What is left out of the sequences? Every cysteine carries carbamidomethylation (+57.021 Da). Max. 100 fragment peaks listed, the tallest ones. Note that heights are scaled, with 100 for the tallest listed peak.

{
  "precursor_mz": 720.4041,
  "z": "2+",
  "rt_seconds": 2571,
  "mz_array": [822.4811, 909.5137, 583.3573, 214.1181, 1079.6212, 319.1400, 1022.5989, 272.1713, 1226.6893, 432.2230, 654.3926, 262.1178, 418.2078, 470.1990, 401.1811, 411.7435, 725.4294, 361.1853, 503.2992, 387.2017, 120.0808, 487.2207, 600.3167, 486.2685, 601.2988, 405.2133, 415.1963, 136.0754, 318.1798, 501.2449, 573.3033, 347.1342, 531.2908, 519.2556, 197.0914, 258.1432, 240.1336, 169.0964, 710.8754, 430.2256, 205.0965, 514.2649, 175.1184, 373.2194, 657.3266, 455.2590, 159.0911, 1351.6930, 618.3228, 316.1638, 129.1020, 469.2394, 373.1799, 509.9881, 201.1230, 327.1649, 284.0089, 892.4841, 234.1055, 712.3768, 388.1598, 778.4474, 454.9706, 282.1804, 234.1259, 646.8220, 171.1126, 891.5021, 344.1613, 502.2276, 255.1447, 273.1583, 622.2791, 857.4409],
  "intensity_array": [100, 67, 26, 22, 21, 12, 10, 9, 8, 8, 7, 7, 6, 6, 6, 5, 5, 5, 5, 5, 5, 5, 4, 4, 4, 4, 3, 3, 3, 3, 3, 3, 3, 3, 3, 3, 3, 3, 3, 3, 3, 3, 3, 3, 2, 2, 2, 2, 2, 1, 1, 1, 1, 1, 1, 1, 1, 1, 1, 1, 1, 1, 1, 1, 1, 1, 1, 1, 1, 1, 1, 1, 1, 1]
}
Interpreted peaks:
175.12 y1 +R
272.17 y2 +P
373.22 y3 +T
583.36 y5 +PL
654.39 y6 +A
725.43 y7 +A
822.48 y8 +P
411.74 y8 2+
909.51 y9 +S
455.26 y9 2+
1022.60 y10 +L
1079.62 y11 +G
1226.69 y12 +F
214.12 b2 +VN
361.19 b3 +F
418.21 b4 +G
531.29 b5 +L
618.32 b6 +S
857.44 b9 +PAA
255.14 y2-NH3
891.50 y9-H2O
892.48 y9-NH3
197.09 b2-NH3
344.16 b3-NH3
401.18 b4-NH3
514.26 b5-NH3
600.32 b6-H2O
601.30 b6-NH3
503.30 a5
169.10 int PA
171.11 int GL
201.12 int LS
205.10 int FG
240.13 int PAA
258.14 int GLS
262.12 int NF
282.18 int APL
318.18 int FGL
319.14 int NFG
327.16 int SPAA
405.21 int FGLS
432.22 int NFGL
120.08 immonium F
Peptide matches: {"VNFGLSPAAPLTPR": 0.99}
PTMs: none | Molecular formula: C66H106N18O18 | Precursor mass error: +0.3 ppm | Bond coverage: 11 of 13

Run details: The biological material was derived from Homo sapiens. Fragmented using HCD.